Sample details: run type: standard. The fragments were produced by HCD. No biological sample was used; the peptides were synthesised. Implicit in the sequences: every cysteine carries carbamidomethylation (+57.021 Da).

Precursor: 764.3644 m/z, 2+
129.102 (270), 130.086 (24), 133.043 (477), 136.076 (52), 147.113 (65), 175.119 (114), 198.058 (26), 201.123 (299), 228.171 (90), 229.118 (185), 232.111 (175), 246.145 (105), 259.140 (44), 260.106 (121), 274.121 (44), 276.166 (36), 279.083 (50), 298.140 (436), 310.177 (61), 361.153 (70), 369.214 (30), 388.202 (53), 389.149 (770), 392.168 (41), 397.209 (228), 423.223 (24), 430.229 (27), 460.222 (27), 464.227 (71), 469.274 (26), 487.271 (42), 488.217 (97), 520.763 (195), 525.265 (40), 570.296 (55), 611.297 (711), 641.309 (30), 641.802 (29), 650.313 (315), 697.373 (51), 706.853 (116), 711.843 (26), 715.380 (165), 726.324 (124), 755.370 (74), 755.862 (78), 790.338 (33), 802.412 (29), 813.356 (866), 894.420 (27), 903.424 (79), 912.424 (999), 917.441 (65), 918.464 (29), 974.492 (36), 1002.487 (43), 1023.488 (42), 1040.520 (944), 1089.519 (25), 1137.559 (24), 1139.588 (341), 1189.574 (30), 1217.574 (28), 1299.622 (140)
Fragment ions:
  133.043 Imm-C(cam)
  175.119 y1
  201.123 a2
  228.171 internal VK
  229.118 b2
  232.111 internal CV-28
  259.140 y2-17
  260.106 internal CV
  274.121 internal LC
  276.166 y2
  361.153 a3
  388.202 internal CVK
  389.149 b3
  430.229 internal KVSD
  460.222 a4
  464.227 y4
  487.271 internal CVKV
  488.217 b4
  520.763 y9(2+)
  570.296 y10(2+)
  611.297 y5
  641.309 y11-18(2+)
  641.802 y11-17(2+)
  650.313 y11(2+)
  697.373 b6-18
  706.853 y12(2+)
  715.380 b6
  726.324 y6
  755.370 parent-18(2+)
  755.862 parent-17(2+)
  802.412 b7
  813.356 y7
  894.420 y8-18
  912.424 y8
  917.441 b8
  1023.488 y9-17
  1040.520 y9
  1139.588 y10
  1299.622 y11
Best candidate: DLCVKVSDFGMTR
Confidence: 0.90
Also possible: none in contention
Mods: only the fixed ones
Formula: C64H106N18O21S2
Precursor mass error: -5.2 ppm
Bonds covered: 11 of 12
Measured neutral mass: 1526.714 Da
Residues whose order the peaks leave open: G10-M11